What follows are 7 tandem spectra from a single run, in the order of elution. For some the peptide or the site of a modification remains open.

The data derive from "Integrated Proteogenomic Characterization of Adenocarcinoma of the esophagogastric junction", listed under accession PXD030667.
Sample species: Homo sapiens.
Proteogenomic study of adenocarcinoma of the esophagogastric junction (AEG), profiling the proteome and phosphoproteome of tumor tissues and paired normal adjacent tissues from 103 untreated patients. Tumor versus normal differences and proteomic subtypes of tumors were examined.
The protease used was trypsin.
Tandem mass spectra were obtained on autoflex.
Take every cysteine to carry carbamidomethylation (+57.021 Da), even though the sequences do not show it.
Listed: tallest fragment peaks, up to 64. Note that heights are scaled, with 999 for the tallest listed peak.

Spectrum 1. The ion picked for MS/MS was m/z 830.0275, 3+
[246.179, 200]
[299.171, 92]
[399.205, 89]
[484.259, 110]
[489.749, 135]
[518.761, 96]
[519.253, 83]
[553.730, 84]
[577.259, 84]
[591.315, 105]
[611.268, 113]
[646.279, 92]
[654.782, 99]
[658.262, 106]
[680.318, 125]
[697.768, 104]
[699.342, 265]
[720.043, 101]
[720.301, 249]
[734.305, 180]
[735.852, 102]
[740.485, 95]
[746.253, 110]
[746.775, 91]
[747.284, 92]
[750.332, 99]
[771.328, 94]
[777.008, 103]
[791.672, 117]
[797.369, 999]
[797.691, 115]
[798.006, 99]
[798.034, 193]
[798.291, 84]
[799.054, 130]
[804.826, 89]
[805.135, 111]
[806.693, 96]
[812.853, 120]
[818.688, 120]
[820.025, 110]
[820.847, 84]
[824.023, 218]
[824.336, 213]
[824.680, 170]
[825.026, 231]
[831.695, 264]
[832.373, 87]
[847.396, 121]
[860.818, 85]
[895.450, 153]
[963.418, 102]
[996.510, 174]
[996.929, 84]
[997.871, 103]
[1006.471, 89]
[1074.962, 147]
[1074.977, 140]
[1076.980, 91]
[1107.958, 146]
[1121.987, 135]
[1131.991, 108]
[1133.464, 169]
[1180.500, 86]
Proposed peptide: KPDGVKESTES(ph)SNTTIEDEDVK
Confidence in the match: 20%
Other contenders: KPDGVKESTESS(ph)NTTIEDEDVK [20%]; KPDGVKESTESSNT(ph)TIEDEDVK [15%]; KPDGVKESTESSNTT(ph)IEDEDVK [15%]; something unlisted [30%]
These differ only in where the modification sits.
Peaks accounted for (best match): 246.179 -> y2, 654.782 -> b12-NH3^2+, 720.301 -> b13^2+, 797.369 -> prec-H3PO4^3+, 812.853 -> b15-NH3^2+, 824.023 -> prec-H2O^3+, 824.336 -> y14^2+, 847.396 -> y7, 1121.987 -> b20^2+, 1131.991 -> y20^2+, 1180.500 -> y21^2+

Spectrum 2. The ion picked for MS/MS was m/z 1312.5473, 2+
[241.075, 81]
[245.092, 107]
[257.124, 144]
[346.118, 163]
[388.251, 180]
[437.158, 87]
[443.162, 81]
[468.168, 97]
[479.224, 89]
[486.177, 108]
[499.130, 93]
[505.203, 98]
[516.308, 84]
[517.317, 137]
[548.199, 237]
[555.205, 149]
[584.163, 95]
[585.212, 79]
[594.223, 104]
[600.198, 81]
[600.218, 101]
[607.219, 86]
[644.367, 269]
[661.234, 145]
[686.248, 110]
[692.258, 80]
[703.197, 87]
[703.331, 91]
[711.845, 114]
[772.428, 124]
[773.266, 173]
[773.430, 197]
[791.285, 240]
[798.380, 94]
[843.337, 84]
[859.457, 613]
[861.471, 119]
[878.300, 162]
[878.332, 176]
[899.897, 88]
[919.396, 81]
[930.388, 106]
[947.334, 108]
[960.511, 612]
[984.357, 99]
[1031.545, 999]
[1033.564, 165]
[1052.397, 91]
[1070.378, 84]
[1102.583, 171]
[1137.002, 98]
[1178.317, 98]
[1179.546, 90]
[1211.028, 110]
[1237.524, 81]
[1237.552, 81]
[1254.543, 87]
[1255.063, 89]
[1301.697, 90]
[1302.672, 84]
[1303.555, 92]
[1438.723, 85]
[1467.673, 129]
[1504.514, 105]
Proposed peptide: MAEESSSSSSSSS(ph)PTAATSQQQQLK
Confidence in the match: 70%
Other contenders: MAEESSSSSSSS(ph)SPTAATSQQQQLK [5%]; MAEESSSSSSSSSPT(ph)AATSQQQQLK [5%]; something unlisted [20%]
These differ only in where the modification sits.
Peaks accounted for (best match): 257.124 -> int(QQ), 388.251 -> y3, 443.162 -> b4-H2O, 516.308 -> y4, 548.199 -> b5, 644.367 -> y5, 772.428 -> y6, 791.285 -> b8-H2O, 859.457 -> y7, 878.332 -> b9-H2O, 899.897 -> y17-NH3^2+, 960.511 -> y8, 1031.545 -> y9, 1052.397 -> b11-H2O, 1070.378 -> b11, 1102.583 -> y10, 1303.555 -> prec-H2O^2+, 1467.673 -> y13, 1504.514 -> b15-H2O

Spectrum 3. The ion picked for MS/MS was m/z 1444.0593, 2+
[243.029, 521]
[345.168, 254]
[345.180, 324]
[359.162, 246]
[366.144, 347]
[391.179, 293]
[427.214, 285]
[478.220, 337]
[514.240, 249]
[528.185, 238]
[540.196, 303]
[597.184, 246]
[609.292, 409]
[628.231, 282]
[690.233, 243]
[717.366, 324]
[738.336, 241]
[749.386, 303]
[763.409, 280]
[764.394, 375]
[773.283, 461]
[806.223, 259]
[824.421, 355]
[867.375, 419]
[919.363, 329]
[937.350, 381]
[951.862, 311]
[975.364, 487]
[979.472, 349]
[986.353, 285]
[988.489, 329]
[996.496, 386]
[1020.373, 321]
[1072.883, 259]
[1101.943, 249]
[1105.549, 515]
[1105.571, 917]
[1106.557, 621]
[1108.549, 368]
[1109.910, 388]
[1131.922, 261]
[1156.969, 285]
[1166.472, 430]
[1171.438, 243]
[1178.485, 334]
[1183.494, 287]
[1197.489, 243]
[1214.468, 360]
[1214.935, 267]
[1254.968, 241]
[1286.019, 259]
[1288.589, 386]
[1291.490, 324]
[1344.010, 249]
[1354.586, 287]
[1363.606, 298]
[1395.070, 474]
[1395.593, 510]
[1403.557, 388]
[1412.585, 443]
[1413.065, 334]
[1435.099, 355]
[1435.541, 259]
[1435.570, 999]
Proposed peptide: ETQTPLATHQS(ph)EEDEEDEEM(ox)VESK
Confidence in the match: 70%
Other contenders: ETQTPLAT(ph)HQSEEDEEDEEM(ox)VESK [10%]; ETQT(ph)PLATHQSEEDEEDEEM(ox)VESK [5%]
These differ only in where the modification sits.
Peaks accounted for (best match): 345.180 -> y3-H2O, 359.162 -> b3, 609.292 -> y5, 738.336 -> y6, 824.421 -> b8-H2O, 867.375 -> y7, 979.472 -> b9, 1214.468 -> y20^2+, 1395.070 -> prec-H3PO4^2+, 1403.557 -> b12, 1435.570 -> prec-NH3^2+

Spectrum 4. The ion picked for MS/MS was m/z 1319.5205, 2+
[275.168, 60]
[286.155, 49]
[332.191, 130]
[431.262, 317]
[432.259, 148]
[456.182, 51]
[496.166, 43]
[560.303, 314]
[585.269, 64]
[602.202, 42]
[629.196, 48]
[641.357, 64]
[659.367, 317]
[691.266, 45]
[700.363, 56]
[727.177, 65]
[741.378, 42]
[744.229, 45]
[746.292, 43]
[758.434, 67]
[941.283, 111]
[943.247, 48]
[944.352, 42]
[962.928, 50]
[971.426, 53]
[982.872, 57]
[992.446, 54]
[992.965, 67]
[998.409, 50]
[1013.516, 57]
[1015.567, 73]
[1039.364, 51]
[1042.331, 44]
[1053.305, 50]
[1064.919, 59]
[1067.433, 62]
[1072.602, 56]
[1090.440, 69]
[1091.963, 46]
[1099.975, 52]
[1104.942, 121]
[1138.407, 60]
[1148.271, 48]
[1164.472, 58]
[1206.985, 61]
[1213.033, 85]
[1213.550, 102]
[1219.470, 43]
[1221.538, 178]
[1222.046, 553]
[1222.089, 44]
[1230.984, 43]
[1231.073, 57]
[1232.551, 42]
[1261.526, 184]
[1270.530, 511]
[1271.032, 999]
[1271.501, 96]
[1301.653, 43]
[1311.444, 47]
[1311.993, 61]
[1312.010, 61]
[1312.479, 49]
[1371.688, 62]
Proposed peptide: VDEDS(ph)AEDTQS(ph)NDGKEVVEVGQK
Confidence in the match: 60%
Other contenders: VDEDSAEDT(ph)QS(ph)NDGKEVVEVGQK [30%]; VDEDS(ph)AEDT(ph)QSNDGKEVVEVGQK [5%]
These differ only in where the modification sits.
Peaks accounted for (best match): 275.168 -> y2, 332.191 -> y3, 431.262 -> y4, 560.303 -> y5, 641.357 -> y6-H2O, 659.367 -> y6, 758.434 -> y7, 941.283 -> b8, 944.352 -> b9-H3PO4, 962.928 -> y17-NH3^2+, 971.426 -> y17^2+, 1015.567 -> y9, 1042.331 -> b9, 1072.602 -> y10, 1090.440 -> y19^2+, 1104.942 -> b20-H3PO4^2+, 1270.530 -> prec-H3PO4^2+, 1271.032 -> prec-H3PO4^2+ M+1, 1301.653 -> y12

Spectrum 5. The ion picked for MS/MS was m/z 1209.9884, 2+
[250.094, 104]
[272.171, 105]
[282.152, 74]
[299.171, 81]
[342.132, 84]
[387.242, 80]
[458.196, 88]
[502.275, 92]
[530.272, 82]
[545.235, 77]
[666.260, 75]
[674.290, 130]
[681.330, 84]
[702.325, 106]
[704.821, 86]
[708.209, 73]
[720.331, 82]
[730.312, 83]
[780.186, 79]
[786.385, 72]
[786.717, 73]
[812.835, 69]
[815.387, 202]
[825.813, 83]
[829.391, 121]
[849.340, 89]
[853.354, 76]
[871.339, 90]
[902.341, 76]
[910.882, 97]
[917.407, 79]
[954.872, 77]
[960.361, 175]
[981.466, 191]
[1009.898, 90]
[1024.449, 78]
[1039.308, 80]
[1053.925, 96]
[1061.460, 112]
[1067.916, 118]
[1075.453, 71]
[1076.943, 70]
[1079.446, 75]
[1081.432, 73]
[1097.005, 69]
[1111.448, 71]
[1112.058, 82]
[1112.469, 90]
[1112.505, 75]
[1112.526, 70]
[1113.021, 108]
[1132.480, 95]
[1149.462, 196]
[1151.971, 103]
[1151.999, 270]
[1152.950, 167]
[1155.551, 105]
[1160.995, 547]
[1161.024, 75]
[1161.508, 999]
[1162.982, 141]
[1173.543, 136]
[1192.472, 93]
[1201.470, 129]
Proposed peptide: MPTQSEEEKLS(ph)PS(ph)PTTEDPR
Confidence in the match: 90%
Explained intensity: 22%
Peaks accounted for: 272.171 -> y2, 545.235 -> b5, 674.290 -> b6, 815.387 -> y7, 981.466 -> y9-H3PO4, 1079.446 -> y9, 1155.551 -> b10-H2O, 1160.995 -> prec-H3PO4^2+, 1173.543 -> b10, 1201.470 -> prec-NH3^2+

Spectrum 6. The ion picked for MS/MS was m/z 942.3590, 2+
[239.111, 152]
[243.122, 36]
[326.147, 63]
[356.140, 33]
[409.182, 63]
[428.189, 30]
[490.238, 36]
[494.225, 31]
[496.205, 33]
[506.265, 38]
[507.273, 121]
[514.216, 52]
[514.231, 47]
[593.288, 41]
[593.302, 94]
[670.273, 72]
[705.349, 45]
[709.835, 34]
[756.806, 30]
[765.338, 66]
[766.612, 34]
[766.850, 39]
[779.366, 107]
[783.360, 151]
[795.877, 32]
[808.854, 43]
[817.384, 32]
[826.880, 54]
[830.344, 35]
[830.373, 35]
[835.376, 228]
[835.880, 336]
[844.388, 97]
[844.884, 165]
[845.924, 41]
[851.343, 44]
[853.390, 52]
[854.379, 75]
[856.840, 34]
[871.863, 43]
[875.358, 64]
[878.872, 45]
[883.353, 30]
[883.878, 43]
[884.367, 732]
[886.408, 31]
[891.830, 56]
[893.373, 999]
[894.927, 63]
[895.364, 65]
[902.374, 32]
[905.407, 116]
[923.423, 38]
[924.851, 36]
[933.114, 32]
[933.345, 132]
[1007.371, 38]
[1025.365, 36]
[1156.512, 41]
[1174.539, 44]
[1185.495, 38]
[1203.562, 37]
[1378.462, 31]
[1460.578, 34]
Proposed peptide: THSTSSS(ph)LGS(ph)GESPFSR
Confidence in the match: 80%
Other contenders: THSTSS(ph)SLGS(ph)GESPFSR [10%]
These differ only in where the modification sits.
Peaks accounted for (best match): 239.111 -> b2, 326.147 -> b3, 409.182 -> b4-H2O, 506.265 -> y4, 514.231 -> b5, 593.302 -> y5, 670.273 -> b7-H3PO4, 779.366 -> y7, 783.360 -> b8-H3PO4, 891.830 -> y16^2+, 893.373 -> prec-H3PO4^2+, 905.407 -> y9-H3PO4, 933.345 -> prec-H2O^2+, 1007.371 -> b10-H3PO4, 1185.495 -> y11-H3PO4, 1378.462 -> b13, 1460.578 -> y14-H3PO4

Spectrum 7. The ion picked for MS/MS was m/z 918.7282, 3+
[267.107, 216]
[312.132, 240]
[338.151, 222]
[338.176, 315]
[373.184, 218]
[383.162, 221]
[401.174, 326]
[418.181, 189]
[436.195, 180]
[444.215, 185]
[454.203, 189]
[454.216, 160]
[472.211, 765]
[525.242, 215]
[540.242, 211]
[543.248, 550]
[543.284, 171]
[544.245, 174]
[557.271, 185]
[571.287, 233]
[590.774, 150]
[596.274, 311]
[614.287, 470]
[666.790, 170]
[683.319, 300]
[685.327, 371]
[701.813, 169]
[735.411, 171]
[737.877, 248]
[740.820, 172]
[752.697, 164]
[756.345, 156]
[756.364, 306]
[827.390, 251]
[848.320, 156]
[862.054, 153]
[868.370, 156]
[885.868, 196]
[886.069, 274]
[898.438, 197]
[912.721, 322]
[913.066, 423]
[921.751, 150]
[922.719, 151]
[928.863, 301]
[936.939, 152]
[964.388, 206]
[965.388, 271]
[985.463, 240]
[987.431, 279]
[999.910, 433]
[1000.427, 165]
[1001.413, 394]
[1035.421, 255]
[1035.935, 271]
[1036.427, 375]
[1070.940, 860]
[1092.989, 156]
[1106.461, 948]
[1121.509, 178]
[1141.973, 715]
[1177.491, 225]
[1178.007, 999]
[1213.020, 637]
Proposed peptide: GGGSAAAAAAAAASGGGVS(ph)PDNSIEHSDYR
Confidence in the match: 75%
Other contenders: GGGSAAAAAAAAASGGGVSPDNS(ph)IEHSDYR [5%]; something unlisted [20%]
These differ only in where the modification sits.
Peaks accounted for (best match): 267.107 -> int(EH), 312.132 -> b5-H2O, 338.176 -> y2, 383.162 -> b6-H2O, 401.174 -> b6, 444.215 -> a7, 454.203 -> b7-H2O, 472.211 -> b7, 525.242 -> b8-H2O, 540.242 -> y4, 543.248 -> b8, 596.274 -> b9-H2O, 614.287 -> b9, 666.790 -> y11^2+, 685.327 -> b10, 756.364 -> b11, 827.390 -> b12, 848.320 -> y15-NH3^2+, 886.069 -> prec-H3PO4^3+, 898.438 -> b13, 912.721 -> prec-H2O^3+, 913.066 -> prec-NH3^3+, 928.863 -> y17^2+, 964.388 -> y18^2+, 985.463 -> b14, 999.910 -> y19^2+, 1035.421 -> y20^2+, 1070.940 -> y21^2+, 1092.989 -> y23-H3PO4^2+, 1106.461 -> y22^2+, 1141.973 -> y23^2+, 1177.491 -> y24^2+, 1213.020 -> y25^2+